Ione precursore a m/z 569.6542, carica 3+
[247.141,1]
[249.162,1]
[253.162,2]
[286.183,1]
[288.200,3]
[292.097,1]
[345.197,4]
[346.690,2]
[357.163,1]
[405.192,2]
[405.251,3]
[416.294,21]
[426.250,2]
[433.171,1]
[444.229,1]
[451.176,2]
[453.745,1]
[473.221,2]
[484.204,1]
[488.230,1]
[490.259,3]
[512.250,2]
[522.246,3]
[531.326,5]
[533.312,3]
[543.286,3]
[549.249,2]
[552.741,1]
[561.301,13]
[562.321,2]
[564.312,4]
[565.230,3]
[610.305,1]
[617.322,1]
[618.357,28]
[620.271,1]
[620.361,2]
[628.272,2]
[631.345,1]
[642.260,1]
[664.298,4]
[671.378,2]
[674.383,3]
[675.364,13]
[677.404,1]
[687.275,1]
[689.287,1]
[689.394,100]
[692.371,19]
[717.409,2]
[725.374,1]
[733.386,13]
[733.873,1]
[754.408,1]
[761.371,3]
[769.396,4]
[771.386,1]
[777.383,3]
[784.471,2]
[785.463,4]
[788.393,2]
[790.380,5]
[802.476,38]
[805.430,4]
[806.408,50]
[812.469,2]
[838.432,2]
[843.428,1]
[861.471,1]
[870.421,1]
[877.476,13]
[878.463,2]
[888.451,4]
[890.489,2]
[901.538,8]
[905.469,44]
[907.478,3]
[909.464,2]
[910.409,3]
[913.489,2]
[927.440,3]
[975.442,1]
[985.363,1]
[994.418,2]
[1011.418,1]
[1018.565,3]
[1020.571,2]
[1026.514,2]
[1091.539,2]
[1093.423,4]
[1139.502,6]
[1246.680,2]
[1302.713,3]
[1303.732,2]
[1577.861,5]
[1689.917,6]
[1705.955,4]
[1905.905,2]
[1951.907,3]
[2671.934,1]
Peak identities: 286.18 is y(2)-NH3; 345.20 is y(6)^2; 346.69 is b(6)^2; 405.25 is b(3); 416.29 is y(3); 444.23 is b(8)-H2O^2; 531.33 is y(4); 564.31 is y(10)-NH3^2; 618.36 is y(5); 671.38 is y(6)-H2O; 689.39 is y(6); 692.37 is b(6); 733.39 is y(13)^2; 784.47 is y(7)-H2O; 785.46 is y(7)-NH3; 788.39 is b(7)-H2O; 802.48 is y(7); 806.41 is b(7); 877.48 is a(8); 888.45 is b(8)-NH3; 901.54 is y(8); 905.47 is b(8); 1018.57 is b(9); 1302.71 is y(12)
Putative IDs:
1. KLYGTENVIASDIRK: 0.99
Molecular formula: C75H127N21O24
Calculated mass: 1705.9363 Da
Precursor mass error: +2.6 ppm
Matched intensity: 66%
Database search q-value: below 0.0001
Neutral mass: 1705.941 Da

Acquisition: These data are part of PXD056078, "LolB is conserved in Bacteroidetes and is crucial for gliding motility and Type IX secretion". The sample derives from Flavobacterium johnsoniae. Digest: trypsin. The data come from timsTOF Pro.